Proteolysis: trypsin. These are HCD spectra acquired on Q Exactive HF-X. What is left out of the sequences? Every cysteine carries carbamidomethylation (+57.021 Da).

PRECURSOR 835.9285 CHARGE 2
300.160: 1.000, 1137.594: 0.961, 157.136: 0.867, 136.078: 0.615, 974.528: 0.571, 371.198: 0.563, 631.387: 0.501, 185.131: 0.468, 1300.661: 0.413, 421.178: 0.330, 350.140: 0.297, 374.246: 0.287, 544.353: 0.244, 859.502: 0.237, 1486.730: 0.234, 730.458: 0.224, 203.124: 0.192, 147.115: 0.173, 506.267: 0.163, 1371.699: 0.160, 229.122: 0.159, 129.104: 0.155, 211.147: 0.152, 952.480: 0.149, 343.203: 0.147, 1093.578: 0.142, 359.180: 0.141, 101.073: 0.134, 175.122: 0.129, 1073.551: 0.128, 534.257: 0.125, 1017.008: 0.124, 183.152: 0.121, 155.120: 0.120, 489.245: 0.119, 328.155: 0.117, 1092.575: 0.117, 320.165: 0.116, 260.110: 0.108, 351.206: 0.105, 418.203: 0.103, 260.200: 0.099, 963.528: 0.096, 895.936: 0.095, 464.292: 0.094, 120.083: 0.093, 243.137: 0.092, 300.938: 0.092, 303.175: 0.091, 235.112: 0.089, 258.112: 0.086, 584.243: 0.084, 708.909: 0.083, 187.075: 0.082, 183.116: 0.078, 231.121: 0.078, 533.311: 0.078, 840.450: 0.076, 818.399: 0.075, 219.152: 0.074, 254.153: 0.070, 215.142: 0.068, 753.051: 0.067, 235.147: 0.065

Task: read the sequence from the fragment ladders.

The neutral mass is 1669.842 Da for the 2+ precursor at m/z 835.9285.

y ladder from the C-terminus, baseline water + proton = 19.018:
y1 147.115: +128.097 = K
y2 260.200: +113.085 = L/I
y3 374.246: +114.046 = N
y5 544.353: +170.107 = a gap that could be A + V, or G + L/I
y6 631.387: +87.034 = S
y7 730.458: +99.071 = V
y8 859.502: +129.044 = E
y9 974.528: +115.026 = D
y10 1137.594: +163.066 = Y
y11 1300.661: +163.067 = Y
y12 1371.699: +71.038 = A
y13 1486.730: +115.031 = D
Last y ion to whole peptide (MH+): 184.12 = a gap that could be A + L/I

Stepping through the b ions from the N-terminus, beginning from a proton (1.007):
b2 185.131: +184.124 = a gap that could be A + L/I
b3 300.160: +115.029 = D
b4 371.198: +71.038 = A

That gives {184.124}DAYYDEVS{170.107}NLK; these steps do not settle the rest. Each L may be isoleucine.

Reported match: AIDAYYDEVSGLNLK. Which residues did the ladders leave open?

184.124 = AI (calculated 184.121)
170.107 = GL (calculated 170.106)
Calculated mass 1669.820 Da; observed 1669.842 Da.

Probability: 0.99
Peak labels: y1-H2O = 129.104 | imm. Y = 136.078 | y1 = 147.115 | a2 = 157.136 | b2 = 185.131 | int(DA) = 187.075 | int(ID) = 229.122 | int(AY) = 235.112 | y2 = 260.200 | b3 = 300.160 | a4 = 343.203 | int(DAY) = 350.140 | b4 = 371.198 | y3 = 374.246 | y5 = 544.353 | y6 = 631.387 | y7 = 730.458 | y8 = 859.502 | y9 = 974.528 | y10 = 1137.594 | y11 = 1300.661 | y12 = 1371.699 | y13 = 1486.730